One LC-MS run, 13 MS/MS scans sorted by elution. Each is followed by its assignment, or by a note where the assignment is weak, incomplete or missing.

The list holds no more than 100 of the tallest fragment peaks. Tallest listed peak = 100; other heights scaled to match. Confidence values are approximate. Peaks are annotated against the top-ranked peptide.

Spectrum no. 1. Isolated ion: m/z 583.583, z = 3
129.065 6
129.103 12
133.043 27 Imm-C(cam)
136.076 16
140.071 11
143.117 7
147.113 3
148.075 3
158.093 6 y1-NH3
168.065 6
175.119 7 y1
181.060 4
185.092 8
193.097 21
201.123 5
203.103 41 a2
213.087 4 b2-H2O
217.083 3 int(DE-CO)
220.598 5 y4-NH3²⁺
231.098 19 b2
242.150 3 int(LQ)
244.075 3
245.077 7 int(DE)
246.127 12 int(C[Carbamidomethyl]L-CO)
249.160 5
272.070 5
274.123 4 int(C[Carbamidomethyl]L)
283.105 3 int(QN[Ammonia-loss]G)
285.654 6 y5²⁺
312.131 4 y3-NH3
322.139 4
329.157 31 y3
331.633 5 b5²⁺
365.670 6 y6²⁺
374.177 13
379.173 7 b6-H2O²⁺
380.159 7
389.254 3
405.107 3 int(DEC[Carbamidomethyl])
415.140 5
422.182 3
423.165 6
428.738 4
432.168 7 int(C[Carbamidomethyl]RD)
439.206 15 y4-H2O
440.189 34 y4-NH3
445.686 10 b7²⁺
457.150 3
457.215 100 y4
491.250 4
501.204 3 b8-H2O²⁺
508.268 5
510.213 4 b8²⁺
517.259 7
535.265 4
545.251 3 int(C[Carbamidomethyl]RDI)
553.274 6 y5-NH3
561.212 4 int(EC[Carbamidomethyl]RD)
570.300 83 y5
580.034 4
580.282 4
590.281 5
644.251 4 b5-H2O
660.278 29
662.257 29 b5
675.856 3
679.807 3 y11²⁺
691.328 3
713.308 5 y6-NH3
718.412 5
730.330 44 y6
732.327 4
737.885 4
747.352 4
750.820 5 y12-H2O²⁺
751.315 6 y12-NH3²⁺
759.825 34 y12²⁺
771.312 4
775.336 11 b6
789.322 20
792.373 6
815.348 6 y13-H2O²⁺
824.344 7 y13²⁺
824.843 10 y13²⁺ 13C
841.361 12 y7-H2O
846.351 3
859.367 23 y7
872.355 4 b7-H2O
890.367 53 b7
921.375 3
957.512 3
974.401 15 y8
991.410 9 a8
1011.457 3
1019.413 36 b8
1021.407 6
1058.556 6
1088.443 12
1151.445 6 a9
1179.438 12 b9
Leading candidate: TEC[Carbamidomethyl]RDIDEC[Carbamidomethyl]LQN[Ammonia-loss]GR
Confidence: 0.70
Lower-ranked matches: another sequence or form (0.30)
Measured neutral mass: 1747.727 Da

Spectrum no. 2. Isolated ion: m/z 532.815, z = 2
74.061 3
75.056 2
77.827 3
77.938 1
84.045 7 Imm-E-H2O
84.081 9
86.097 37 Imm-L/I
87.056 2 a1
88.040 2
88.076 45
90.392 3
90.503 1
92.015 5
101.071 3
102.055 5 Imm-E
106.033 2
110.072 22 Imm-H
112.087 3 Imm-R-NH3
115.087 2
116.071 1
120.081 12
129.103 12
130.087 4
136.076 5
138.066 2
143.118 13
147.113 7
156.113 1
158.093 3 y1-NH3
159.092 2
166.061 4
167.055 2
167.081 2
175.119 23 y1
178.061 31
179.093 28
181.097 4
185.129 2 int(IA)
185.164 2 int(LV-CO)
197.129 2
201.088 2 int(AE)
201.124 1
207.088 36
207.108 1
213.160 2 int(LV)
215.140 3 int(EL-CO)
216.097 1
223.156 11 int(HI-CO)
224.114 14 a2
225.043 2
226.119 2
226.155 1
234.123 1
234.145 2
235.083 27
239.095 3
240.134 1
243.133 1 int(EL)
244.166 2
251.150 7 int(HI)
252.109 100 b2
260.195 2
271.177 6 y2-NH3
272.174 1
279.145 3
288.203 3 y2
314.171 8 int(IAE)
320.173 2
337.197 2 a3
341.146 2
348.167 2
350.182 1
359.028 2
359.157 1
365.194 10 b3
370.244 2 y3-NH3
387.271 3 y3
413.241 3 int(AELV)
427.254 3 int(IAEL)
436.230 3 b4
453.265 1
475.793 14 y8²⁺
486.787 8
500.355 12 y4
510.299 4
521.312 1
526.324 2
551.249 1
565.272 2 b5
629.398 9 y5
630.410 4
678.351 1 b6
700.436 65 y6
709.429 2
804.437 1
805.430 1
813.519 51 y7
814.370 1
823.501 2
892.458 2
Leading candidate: [Carbamidomethyl]-GHIAELVLR
Confidence: 0.70
Lower-ranked matches: GH[Carbamidomethyl]IAELVLR (0.10); another sequence or form (0.20)
The site of the modification is ambiguous.
Measured neutral mass: 1063.615 Da

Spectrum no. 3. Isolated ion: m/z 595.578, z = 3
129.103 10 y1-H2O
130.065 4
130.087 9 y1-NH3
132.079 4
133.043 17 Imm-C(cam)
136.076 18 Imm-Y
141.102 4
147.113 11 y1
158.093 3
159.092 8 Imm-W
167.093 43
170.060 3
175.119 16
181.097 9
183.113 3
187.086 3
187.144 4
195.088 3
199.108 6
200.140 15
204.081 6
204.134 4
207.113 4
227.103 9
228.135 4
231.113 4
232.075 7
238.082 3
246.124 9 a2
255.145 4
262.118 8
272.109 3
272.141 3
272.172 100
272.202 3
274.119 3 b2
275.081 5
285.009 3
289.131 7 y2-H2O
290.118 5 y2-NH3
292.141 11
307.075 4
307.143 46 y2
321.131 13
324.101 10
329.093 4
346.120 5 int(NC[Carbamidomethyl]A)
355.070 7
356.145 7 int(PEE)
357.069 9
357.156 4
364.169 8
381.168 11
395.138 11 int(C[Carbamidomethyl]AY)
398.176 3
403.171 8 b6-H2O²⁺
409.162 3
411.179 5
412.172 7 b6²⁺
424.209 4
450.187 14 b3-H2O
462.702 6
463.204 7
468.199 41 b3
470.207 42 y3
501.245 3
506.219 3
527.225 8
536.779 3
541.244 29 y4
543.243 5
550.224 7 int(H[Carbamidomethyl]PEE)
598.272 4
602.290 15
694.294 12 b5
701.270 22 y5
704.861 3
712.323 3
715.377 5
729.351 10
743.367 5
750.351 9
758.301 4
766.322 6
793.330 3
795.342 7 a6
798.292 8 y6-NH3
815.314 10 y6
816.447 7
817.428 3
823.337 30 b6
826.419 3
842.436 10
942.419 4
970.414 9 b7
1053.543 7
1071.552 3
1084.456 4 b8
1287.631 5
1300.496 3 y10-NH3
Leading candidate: SWH[Carbamidomethyl]PEEFNC[Carbamidomethyl]AYC[Carbamidomethyl]K
Confidence: 0.40
Lower-ranked matches: [Carbamidomethyl]-SWHPEEFNC[Carbamidomethyl]AYC[Carbamidomethyl]K (0.30); another sequence or form (0.30)
The site of the modification is ambiguous.
Measured neutral mass: 1783.712 Da

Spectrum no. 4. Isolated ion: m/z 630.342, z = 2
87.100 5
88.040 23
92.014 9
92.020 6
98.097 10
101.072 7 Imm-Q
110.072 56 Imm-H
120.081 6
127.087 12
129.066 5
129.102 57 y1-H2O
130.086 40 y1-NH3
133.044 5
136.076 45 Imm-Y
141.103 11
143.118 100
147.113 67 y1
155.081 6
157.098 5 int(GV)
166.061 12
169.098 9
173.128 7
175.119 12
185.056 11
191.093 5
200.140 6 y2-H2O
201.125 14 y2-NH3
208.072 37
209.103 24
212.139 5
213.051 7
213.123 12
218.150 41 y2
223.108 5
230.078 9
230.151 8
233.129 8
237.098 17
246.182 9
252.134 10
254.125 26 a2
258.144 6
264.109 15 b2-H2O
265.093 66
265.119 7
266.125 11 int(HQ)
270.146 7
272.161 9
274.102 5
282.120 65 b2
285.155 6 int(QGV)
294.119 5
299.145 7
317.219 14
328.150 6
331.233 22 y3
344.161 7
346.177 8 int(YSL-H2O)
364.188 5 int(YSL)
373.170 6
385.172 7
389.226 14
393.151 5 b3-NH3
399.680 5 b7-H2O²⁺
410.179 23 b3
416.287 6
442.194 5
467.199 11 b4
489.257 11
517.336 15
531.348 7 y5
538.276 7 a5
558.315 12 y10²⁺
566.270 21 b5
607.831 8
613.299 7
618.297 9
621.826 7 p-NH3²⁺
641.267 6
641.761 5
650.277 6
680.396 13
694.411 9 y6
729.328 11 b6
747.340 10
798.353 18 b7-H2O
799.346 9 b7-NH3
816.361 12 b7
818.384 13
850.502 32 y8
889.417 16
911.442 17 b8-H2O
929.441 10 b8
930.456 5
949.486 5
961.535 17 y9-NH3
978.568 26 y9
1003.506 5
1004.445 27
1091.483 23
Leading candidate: [Carbamidomethyl]-SHQGVYSLLAK
Confidence: 0.70
Lower-ranked matches: another sequence or form (0.30)
Measured neutral mass: 1258.669 Da

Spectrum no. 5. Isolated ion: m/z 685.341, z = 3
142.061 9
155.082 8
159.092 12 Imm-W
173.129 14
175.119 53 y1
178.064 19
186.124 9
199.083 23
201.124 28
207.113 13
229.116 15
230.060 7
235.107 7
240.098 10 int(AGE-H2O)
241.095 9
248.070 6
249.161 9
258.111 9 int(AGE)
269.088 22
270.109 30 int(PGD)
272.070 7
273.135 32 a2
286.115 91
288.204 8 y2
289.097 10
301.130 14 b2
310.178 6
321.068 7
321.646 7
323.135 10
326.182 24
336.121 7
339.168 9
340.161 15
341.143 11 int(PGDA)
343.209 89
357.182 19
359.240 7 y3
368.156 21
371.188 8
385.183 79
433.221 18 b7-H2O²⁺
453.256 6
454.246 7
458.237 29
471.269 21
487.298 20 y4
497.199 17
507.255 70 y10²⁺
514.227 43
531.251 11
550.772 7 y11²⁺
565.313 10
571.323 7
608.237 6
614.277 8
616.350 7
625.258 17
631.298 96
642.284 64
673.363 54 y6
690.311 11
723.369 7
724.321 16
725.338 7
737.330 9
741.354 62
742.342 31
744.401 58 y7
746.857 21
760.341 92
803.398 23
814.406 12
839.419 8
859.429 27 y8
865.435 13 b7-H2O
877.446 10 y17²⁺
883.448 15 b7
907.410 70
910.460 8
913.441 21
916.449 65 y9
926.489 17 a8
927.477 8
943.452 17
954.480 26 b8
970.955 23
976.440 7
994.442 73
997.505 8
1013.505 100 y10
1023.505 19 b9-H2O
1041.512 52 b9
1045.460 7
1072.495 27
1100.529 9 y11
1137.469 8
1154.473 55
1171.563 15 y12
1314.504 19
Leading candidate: [Carbamidomethyl]-GWLRDPTASPGDAGEQAIR
Confidence: 0.70
Lower-ranked matches: another sequence or form (0.30)
Measured neutral mass: 2053.001 Da

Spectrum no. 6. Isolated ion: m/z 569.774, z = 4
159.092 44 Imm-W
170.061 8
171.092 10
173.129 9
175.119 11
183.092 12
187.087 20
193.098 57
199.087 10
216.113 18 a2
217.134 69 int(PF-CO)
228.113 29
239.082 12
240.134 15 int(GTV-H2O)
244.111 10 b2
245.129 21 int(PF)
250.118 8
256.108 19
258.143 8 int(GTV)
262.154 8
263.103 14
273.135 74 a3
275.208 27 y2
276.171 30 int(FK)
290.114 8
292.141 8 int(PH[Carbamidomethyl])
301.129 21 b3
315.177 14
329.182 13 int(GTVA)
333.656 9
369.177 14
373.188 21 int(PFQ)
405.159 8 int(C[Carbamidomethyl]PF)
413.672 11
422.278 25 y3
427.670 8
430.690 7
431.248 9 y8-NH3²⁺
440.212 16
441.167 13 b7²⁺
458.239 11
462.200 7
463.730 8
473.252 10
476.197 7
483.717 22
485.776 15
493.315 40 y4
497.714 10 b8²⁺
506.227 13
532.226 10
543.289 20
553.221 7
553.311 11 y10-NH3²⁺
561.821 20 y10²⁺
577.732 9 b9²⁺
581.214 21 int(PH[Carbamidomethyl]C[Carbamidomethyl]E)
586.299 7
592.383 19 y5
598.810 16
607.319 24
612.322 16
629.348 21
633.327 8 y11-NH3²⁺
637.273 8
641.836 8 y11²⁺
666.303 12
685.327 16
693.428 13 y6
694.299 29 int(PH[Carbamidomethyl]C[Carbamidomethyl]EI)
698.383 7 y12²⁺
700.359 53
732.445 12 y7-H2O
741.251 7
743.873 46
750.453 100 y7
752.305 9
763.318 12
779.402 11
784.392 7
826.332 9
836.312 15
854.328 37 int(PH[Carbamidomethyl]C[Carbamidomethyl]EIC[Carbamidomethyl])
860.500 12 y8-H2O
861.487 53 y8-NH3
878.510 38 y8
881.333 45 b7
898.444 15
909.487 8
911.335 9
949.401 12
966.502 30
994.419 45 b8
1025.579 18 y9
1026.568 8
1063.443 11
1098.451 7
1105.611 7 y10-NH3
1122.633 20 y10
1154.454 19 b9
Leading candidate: GWGPH[Carbamidomethyl]C[Carbamidomethyl]EIC[Carbamidomethyl]PFQGTVAFKK
Confidence: 0.40
Lower-ranked matches: [Carbamidomethyl]-GWGPHC[Carbamidomethyl]EIC[Carbamidomethyl]PFQGTVAFKK (0.25); another sequence or form (0.35)
The site of the modification is ambiguous.
Measured neutral mass: 2275.067 Da

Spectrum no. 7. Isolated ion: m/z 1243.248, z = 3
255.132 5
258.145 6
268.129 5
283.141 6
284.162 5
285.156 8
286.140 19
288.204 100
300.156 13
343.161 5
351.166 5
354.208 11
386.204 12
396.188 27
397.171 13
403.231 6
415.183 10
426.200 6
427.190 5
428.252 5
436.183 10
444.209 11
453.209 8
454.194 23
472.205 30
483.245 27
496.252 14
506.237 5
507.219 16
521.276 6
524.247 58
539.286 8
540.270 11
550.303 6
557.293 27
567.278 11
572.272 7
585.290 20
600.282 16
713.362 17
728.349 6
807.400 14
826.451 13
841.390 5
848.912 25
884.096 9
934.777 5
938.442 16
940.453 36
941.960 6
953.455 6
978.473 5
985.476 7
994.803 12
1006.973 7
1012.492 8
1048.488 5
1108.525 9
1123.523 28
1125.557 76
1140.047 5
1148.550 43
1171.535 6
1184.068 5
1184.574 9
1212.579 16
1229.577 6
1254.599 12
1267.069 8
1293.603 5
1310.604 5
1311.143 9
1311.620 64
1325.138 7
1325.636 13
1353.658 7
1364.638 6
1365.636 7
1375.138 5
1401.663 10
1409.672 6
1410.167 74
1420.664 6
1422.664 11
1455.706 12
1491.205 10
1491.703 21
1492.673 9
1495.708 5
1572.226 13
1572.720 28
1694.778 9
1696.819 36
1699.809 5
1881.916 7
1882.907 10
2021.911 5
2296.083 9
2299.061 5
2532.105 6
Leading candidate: no peptide assigned
Measured neutral mass: 3726.722 Da

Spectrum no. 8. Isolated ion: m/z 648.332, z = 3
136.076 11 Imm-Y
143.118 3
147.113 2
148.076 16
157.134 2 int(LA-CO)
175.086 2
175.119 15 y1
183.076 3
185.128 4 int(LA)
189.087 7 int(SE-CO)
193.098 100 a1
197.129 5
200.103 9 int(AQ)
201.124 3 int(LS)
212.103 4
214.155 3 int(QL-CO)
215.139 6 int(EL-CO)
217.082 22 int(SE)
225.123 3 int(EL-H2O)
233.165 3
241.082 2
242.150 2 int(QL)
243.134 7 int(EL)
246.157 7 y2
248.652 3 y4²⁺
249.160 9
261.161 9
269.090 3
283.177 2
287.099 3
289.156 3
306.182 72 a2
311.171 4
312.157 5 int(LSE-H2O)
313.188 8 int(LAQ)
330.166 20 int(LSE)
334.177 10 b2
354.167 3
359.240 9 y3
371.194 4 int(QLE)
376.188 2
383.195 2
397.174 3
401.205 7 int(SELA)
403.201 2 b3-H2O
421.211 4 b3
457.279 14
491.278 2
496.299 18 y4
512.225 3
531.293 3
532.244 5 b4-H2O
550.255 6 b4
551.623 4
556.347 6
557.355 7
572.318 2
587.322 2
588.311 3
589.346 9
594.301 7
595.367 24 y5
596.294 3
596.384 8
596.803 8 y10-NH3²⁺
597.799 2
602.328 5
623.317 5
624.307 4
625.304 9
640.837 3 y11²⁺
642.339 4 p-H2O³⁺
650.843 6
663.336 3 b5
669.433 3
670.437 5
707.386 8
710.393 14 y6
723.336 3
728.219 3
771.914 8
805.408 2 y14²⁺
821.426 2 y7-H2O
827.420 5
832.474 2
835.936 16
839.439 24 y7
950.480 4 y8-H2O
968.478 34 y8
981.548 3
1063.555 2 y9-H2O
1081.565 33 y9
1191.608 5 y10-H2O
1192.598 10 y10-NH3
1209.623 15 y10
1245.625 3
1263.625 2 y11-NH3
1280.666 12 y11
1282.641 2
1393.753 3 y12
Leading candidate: [Carbamidomethyl]-YLSELAQLEEDVHLAR
Confidence: 0.40
Lower-ranked matches: another sequence or form (0.60)
Measured neutral mass: 1941.974 Da

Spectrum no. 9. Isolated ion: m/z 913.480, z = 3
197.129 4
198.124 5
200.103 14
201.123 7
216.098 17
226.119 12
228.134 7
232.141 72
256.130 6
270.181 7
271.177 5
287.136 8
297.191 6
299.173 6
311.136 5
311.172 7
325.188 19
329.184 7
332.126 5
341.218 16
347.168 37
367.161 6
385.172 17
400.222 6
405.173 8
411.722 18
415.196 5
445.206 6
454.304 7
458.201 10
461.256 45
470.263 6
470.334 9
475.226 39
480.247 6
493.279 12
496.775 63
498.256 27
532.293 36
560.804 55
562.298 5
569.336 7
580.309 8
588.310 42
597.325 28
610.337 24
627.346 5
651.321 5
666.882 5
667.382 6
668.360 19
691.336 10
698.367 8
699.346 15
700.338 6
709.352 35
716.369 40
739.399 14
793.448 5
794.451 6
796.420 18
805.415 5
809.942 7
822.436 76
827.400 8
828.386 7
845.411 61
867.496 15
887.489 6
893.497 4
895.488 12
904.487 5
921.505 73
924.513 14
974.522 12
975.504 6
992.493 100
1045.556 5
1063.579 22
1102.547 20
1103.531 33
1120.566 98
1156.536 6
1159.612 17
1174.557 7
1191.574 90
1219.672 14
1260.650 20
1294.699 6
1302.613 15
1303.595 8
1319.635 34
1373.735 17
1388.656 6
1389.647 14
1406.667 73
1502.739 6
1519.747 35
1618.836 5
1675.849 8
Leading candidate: no reliable match
Measured neutral mass: 2737.418 Da

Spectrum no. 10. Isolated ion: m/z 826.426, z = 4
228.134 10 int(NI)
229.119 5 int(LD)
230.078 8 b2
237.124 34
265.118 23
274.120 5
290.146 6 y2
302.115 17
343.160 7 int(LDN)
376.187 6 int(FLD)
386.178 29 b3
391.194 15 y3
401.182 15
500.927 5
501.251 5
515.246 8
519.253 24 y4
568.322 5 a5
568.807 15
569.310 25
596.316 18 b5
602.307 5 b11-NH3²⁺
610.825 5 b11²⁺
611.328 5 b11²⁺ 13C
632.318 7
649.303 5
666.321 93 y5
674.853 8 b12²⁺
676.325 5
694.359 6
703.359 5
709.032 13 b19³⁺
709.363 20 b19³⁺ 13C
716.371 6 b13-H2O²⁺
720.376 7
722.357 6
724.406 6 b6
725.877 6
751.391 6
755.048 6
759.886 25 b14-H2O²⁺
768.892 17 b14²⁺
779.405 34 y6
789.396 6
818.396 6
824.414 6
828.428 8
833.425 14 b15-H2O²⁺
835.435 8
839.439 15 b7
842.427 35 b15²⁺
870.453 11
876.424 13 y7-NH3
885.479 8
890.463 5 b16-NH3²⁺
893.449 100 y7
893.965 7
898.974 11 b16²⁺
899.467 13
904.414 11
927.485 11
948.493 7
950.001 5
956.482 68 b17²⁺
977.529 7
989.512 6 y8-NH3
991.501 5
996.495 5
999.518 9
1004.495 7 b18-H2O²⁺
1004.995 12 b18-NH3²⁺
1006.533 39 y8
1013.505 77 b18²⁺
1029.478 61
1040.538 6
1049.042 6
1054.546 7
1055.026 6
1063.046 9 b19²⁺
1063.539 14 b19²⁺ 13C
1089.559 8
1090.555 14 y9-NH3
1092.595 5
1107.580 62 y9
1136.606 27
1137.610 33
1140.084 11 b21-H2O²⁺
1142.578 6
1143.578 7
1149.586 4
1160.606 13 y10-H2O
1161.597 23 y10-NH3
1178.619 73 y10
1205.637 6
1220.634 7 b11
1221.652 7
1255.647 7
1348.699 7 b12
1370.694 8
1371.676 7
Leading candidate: [Carbamidomethyl]-DGRPLKDGPNIQTSFLDNVATLNIFQTDR
Confidence: 0.60
Lower-ranked matches: D[Carbamidomethyl]GRPLKDGPNIQTSFLDNVATLNIFQTDR (0.05); another sequence or form (0.35)
The site of the modification is ambiguous.
Measured neutral mass: 3301.675 Da

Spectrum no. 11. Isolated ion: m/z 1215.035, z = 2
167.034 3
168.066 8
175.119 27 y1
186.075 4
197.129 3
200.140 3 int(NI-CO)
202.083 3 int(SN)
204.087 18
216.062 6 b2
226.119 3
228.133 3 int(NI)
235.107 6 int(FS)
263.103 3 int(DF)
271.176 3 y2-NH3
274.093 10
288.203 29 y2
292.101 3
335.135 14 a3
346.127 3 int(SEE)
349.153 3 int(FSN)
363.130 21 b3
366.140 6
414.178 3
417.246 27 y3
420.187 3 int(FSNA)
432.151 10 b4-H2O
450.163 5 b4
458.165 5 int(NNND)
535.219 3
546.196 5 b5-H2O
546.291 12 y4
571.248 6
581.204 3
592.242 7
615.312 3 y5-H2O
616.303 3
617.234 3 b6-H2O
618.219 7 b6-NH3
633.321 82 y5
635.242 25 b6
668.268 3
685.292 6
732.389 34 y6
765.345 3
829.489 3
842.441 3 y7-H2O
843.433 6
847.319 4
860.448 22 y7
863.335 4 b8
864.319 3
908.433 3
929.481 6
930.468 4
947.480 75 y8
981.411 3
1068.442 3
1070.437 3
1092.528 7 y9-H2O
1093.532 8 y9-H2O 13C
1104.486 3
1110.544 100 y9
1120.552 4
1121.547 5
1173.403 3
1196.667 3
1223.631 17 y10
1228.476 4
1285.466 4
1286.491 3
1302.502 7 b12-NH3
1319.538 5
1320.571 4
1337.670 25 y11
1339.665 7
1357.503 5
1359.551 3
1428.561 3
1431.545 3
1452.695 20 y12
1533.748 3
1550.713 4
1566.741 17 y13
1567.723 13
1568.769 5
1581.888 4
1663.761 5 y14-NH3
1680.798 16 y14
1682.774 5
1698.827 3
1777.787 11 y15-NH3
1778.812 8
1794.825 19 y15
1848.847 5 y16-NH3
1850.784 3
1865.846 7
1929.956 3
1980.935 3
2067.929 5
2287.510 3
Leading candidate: [Carbamyl]-GDFSNANNNDNIYSQVSEELR
Confidence: 0.75
Lower-ranked matches: another sequence or form (0.25)
Measured neutral mass: 2428.055 Da

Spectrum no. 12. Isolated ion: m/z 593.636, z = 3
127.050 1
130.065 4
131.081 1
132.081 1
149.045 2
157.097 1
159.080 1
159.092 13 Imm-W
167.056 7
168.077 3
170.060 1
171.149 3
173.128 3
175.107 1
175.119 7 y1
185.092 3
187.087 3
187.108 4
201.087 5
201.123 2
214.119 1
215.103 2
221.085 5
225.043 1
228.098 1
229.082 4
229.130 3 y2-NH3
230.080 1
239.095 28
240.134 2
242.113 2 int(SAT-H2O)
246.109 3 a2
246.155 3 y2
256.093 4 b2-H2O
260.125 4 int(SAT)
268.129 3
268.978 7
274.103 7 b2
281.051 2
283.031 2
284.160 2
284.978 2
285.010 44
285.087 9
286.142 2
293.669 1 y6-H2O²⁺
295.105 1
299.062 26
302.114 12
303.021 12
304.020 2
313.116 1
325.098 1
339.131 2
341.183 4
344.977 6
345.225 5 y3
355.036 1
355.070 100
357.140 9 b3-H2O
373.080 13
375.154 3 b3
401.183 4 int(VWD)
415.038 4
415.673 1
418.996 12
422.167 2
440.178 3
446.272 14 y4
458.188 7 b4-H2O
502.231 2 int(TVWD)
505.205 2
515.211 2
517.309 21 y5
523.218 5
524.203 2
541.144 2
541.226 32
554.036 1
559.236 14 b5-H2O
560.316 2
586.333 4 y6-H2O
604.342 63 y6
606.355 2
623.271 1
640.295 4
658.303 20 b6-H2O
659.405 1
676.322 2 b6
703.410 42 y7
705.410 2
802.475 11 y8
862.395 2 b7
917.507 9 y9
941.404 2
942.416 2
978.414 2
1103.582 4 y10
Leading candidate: [Carbamidomethyl]-DTTTTVWDVVSATVAR
Confidence: 0.70
Lower-ranked matches: another sequence or form (0.30)
Measured neutral mass: 1777.886 Da

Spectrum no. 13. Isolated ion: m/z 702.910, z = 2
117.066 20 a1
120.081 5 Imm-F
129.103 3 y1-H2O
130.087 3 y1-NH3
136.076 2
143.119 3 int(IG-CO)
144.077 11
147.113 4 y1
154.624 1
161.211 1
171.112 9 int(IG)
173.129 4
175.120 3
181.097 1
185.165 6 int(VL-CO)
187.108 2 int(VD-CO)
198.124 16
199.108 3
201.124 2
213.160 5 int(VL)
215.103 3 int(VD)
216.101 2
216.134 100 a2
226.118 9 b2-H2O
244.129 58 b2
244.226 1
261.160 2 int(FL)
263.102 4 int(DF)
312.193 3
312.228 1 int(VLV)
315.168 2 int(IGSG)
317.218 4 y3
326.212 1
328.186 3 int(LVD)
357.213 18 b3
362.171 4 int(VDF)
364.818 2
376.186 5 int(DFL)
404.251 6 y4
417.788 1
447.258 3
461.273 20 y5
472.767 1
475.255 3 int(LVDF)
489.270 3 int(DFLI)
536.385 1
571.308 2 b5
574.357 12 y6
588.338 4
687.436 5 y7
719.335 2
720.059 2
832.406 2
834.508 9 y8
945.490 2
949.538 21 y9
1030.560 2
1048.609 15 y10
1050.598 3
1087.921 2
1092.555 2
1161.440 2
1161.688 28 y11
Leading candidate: [Carbamidomethyl]-SVLVDFLIGSGLK
Confidence: 0.70
Lower-ranked matches: another sequence or form (0.30)
Measured neutral mass: 1403.805 Da

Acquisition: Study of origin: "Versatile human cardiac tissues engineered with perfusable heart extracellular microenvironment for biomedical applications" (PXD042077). Species of origin: Sus scrofa domesticus. Decellularized porcine heart extracellular matrix (HEM) hydrogel, used as a scaffold for engineered human cardiac tissues, was profiled by bottom-up proteomics. The design tests reproducibility across production batches from one donor (A#1–A#3) and across different donor hearts (A, B, C). The sample: material: decellularized heart extracellular matrix hydrogel. Digest: trypsin. Instrument: Q Exactive HF, HCD.